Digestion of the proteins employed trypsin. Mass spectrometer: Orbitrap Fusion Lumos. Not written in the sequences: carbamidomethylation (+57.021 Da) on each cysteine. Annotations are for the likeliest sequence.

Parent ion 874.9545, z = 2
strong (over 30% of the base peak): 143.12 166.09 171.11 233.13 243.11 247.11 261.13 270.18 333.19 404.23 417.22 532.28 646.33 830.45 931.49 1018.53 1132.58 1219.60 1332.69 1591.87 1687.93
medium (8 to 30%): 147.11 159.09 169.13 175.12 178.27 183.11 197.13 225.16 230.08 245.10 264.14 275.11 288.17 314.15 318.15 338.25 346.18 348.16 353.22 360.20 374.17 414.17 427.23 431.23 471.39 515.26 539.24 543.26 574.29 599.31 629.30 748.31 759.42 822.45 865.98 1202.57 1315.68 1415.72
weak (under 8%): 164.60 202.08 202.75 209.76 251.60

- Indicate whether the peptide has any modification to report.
  Yes. Mods: oxidation on M4.

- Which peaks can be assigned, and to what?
  * 147.11 = y1
* 333.19 = y2
* 404.23 = y3
* 532.28 = y4
* 646.33 = y5
* 759.42 = y6
* 830.45 = y7
* 931.49 = y8
* 1018.53 = y9
* 1132.58 = y10
* 1219.60 = y11
* 1332.69 = y12
* 171.11 = b2
* 270.18 = b3
* 417.22 = b4
* 515.26 = y4-NH3
* 629.30 = y5-NH3
* 1202.57 = y11-NH3
* 1415.72 = y13-CH4SO
* 353.22 = b4-CH4SO
* 143.12 = a2
* 202.08 = int(SN)
* 233.13 = int(M[+15.9949]L-CO)
* 243.11 = int(NQ)
* 247.11 = int(VM[+15.9949])
* 261.13 = int(M[+15.9949]L)
* 314.15 = int(NQA)
* 348.16 = int(M[+15.9949]LS)
* 360.20 = int(VM[+15.9949]L)
* 427.23 = int(AINQ)
* 159.09 = Imm-W

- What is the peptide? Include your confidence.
  AVVM[+15.9949]LSNSTAINQAWK
Estimated confidence: almost certain, 99%

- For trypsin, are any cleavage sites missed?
  Zero missed sites.

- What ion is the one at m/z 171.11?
  Assignment for m/z 171.11: b2, i.e. the first 2 residues (AV), charge 1+.

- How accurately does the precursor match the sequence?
  A theoretical m/z of 874.9536 puts the error at +1.0 ppm.